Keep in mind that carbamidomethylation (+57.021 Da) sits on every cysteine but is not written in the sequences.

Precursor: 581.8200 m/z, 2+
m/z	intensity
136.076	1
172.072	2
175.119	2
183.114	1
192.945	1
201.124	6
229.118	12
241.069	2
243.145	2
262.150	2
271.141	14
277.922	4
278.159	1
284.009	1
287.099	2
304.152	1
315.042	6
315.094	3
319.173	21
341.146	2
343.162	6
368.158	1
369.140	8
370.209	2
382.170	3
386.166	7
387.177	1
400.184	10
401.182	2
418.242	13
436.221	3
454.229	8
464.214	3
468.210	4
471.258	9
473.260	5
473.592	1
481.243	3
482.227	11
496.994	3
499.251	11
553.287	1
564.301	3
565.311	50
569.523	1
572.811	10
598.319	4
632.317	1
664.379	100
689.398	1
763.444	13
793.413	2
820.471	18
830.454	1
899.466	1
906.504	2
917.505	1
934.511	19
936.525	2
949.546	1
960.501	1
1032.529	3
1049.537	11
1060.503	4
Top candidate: LDNGVVFVGSR [high, 90%]
PTMs: none | Precursor mass error: +9.6 ppm | Observed mass: 1161.625 Da | Residues whose order the peaks leave open: none
Identified fragments:
136.076	1	?
172.072	2	int(NG)
175.119	2	y1
183.114	1	?
192.945	1	?
201.124	6	a2
229.118	12	b2
241.069	2	?
243.145	2	?
262.150	2	y2
271.141	14	int(NGV)
277.922	4	?
278.159	1	?
284.009	1	?
287.099	2	int(DNG)
304.152	1	?
315.042	6	?
315.094	3	?
319.173	21	y3
341.146	2	?
343.162	6	b3
368.158	1	?
369.140	8	?
370.209	2	int(NGVV)
382.170	3	b4-18
386.166	7	int(DNGV)
387.177	1	?
400.184	10	b4
401.182	2	?
418.242	13	y4
436.221	3	?
454.229	8	?
464.214	3	?
468.210	4	?
471.258	9	a5
473.260	5	?
473.592	1	?
481.243	3	b5-18
482.227	11	b5-17
496.994	3	?
499.251	11	b5
553.287	1	?
564.301	3	?
565.311	50	y5
569.523	1	?
572.811	10	prec-18^2+
598.319	4	b6
632.317	1	?
664.379	100	y6
689.398	1	?
763.444	13	y7
793.413	2	?
820.471	18	y8
830.454	1	?
899.466	1	?
906.504	2	?
917.505	1	?
934.511	19	y9
936.525	2	?
949.546	1	?
960.501	1	?
1032.529	3	?
1049.537	11	y10
1060.503	4	?

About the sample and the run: The sample derives from Homo sapiens. How were the ions fragmented? By HCD.